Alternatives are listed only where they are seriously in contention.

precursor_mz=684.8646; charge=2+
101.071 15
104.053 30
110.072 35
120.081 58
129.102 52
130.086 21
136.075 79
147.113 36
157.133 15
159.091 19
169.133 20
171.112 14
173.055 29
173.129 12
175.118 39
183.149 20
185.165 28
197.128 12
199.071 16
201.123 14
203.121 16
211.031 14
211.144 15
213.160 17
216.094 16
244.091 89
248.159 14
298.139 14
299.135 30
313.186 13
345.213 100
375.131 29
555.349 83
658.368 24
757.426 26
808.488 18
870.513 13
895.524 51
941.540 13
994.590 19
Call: N(deam)GAMVSGPVPLPTK
Posterior probability: 98%
Modifications: deamidation on N1 | Calculated mass: 1367.7119 Da | Error: +2.0 ppm | Bond coverage: 9 of 13 | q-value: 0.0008 | Order not fixed by the main ion series: N1-G2, G7-V9, P10-L11
Matched peaks:
mz,ion
104.053,imm M
129.102,y1-H2O
130.086,y1-NH3
147.113,y1
169.133,internal PV-CO
173.055,b2
183.149,internal PL-CO
197.128,internal PV
211.144,internal PL
216.094,a3
244.091,b3
248.159,y2
345.213,y3
375.131,b4
555.349,y5
808.488,y8
895.524,y9
994.590,y10

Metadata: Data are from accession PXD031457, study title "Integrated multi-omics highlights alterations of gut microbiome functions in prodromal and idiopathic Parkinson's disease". Sample details: organism: human gut metagenome; material: feces. Digest: trypsin. Note that the instrument was Q Exactive HF.